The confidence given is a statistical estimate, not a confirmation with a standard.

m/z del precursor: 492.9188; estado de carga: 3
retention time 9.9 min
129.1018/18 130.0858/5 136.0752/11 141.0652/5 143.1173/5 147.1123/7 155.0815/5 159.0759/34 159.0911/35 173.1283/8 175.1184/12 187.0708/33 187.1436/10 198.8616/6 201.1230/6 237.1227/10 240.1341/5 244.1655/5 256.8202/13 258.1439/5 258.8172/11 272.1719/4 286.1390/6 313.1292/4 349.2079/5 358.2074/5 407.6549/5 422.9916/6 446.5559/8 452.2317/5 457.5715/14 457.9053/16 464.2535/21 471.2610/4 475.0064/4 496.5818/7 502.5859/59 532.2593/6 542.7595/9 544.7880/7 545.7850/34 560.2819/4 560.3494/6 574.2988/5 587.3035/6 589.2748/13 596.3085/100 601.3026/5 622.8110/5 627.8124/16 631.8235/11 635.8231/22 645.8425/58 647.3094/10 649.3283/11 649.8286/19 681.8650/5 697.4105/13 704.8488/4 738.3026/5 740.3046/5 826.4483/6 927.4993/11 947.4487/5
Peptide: DAVTYTEHAK[Carboxymethyl]RK (confidence 0.70)
Matched peaks: 129.1018 = y1-H2O; 130.0858 = y1-NH3; 136.0752 = Y immonium; 147.1123 = y1; 159.0759 = a2; 173.1283 = VT-CO internal; 187.0708 = b2; 201.1230 = VT internal; 258.1439 = a3; 286.1390 = b3; 349.2079 = y5++; 464.2535 = y7++; 545.7850 = y8++; 560.3494 = y4; 587.3035 = y9-H2O++; 596.3085 = y9++; 645.8425 = y10++; 697.4105 = y5; 826.4483 = y6; 927.4993 = y7

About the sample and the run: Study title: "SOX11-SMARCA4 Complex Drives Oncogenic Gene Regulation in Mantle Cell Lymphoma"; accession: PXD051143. Organism: Homo sapiens. Recorded for this sample: strain: JVM2; material: nuclear protein extract; genotype: BioID2-SOX11 fusion; treatment: doxycycline 0.1 ug/mL and biotin 50 uM; time: 24 h; extract: streptavidin pull-down of biotinylated proteins. Protease: trypsin. Note that the data were acquired on Orbitrap Fusion Lumos with HCD fragmentation.